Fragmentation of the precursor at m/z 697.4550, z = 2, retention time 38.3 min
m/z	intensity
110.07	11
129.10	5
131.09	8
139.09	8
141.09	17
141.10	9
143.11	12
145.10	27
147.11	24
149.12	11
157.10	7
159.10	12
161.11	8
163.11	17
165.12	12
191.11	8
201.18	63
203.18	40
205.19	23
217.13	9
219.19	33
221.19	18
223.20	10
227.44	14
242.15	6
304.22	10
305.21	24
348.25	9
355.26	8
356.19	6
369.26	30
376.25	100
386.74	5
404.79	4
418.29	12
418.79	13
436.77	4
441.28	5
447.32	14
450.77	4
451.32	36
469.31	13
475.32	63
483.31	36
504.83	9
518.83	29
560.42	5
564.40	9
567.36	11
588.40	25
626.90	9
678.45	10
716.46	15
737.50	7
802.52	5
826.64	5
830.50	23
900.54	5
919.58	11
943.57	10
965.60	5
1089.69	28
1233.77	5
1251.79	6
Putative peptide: (itraq8)-AVLQNLK(itraq8) [98%]
Formula: C49[13C]14H112N16[15N]2O16; Theoretical neutral mass: 1392.8914 Da; Explained intensity: 31%; Backbone bonds with an ion: 6 of 6
Peak labels: 348.25: a1 | 356.19: LQN internal | 376.25: b1 | 447.32: a2 | 451.32: y1 | 475.32: b2 | 564.40: y2 | 588.40: b3 | 678.45: y3 | 716.46: b4 | 830.50: b5 | 919.58: y5

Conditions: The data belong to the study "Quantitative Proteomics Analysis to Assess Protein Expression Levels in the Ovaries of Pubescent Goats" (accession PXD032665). The sample is from Capra hircus. Sample conditions: strain: Anhui white goat; material: ovary; itraq mix: prepubertal and pubertal ovaries. Protease: trypsin. These spectra were measured on Q Exactive HF.